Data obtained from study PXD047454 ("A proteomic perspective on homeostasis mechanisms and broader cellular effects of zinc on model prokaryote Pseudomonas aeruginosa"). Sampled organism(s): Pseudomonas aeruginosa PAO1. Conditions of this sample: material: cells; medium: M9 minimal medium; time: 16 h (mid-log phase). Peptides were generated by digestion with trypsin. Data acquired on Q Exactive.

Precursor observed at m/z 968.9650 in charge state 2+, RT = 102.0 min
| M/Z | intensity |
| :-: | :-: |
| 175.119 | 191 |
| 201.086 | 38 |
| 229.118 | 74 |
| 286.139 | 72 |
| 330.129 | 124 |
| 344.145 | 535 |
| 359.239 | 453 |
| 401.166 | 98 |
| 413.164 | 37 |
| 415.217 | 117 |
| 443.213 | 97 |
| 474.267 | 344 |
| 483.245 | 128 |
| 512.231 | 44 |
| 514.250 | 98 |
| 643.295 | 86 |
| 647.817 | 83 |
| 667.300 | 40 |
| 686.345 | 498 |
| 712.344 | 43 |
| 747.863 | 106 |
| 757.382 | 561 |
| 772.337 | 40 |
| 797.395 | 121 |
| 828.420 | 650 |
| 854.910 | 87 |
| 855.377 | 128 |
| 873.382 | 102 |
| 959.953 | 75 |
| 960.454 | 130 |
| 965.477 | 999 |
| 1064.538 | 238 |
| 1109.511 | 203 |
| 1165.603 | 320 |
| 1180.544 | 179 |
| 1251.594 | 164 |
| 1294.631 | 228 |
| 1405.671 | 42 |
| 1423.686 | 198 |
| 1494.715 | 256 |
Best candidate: LDDVAEETVHAAPDDLAR
Conf.: 99%
Next best: none in contention
PTMs: none; Elemental formula: C81H129N23O32; Calculated mass: 1935.9174 Da; Bonds covered: 14 of 17; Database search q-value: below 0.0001; Source protein: NADH-quinone oxidoreductase subunit G (nuoG, Q9I0J6)
Ion assignments: {"175.119": "y1", "201.086": "int AE", "229.118": "b2", "286.139": "int DVA", "330.129": "int DDV", "344.145": "b3", "359.239": "y3", "401.166": "int DDVA", "415.217": "a4", "443.213": "b4", "474.267": "y4", "483.245": "y9++", "512.231": "int PDDLA", "514.250": "b5", "643.295": "b6", "647.817": "y12++", "686.345": "y6", "712.344": "y13++", "747.863": "y14++", "757.382": "y7", "772.337": "b7", "797.395": "y15++", "828.420": "y8", "854.910": "y16++", "855.377": "b8-H2O", "873.382": "b8", "959.953": "prec-H2O++", "960.454": "prec-NH3++", "965.477": "y9", "1064.538": "y10", "1109.511": "b10", "1165.603": "y11", "1180.544": "b11", "1251.594": "b12", "1294.631": "y12", "1405.671": "y13-H2O", "1423.686": "y13", "1494.715": "y14"}